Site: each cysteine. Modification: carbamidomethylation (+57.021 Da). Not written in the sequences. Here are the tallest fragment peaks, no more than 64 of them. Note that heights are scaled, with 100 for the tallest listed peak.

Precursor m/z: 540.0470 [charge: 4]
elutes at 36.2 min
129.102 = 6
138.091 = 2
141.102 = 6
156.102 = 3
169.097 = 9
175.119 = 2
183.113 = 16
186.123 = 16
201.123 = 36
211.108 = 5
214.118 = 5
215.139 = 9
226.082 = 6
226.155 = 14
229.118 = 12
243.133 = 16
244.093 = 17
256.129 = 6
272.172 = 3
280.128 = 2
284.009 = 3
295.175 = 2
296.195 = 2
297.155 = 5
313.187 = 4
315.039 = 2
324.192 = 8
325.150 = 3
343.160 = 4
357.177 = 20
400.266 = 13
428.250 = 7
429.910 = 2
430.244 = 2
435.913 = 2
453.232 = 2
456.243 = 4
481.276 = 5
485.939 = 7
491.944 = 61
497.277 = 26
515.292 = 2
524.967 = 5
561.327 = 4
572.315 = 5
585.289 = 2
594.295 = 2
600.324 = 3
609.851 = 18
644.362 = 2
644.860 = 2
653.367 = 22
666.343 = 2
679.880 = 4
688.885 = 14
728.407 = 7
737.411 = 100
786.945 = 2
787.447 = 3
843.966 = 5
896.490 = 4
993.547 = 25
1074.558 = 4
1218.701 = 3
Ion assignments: 737.411 (y14++); 491.944 (y14+++); 201.123 (a2); 497.277 (y9++); 993.547 (y9); 653.367 (y12++); 357.177 (internal LEN); 609.851 (y11++); 244.093 (internal EN); 243.133 (internal LE); 186.123 (internal NV-CO); 226.155 (internal PK); 688.885 (y13++); 400.266 (y3); 229.118 (b2); 215.139 (internal LE-CO); 169.097 (internal PA); 324.192 (b3-H2O); 728.407 (y14-H2O++); 141.102 (internal PA-CO); 226.082 (internal EN-H2O); 256.129 (internal PAS); 572.315 (y5); 211.108 (b2-H2O); 524.967 (y15+++); 481.276 (internal PASPK); 214.118 (internal NV); 843.966 (y16++); 313.187 (internal SPK); 561.327 (y10++); 896.490 (y8); 343.160 (internal ENV); 456.243 (internal VLEN); 272.172 (y2); 787.447 (y15++ M+1); 1218.701 (y11); 325.150 (internal ENV-H2O); 786.945 (y15++); 644.860 (y12-NH3++); 666.343 (b6-H2O); 435.913 (y12+++); 175.119 (y1); 295.175 (internal SPK-H2O); 585.289 (b5); 644.362 (y12-H2O++); 453.232 (b4-H2O); 515.292 (y4)
Ranked matches:
* EVLENVPASPKPPNLGDKPR: 99%
Modifications: none
Formula: C95H157N27O30
Matched intensity: 88%
Species: Homo sapiens
Precursor neutral mass: 2156.159 Da

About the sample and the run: The sample derives from Homo sapiens. Digestion protease: trypsin. Fragmentation mode: HCD.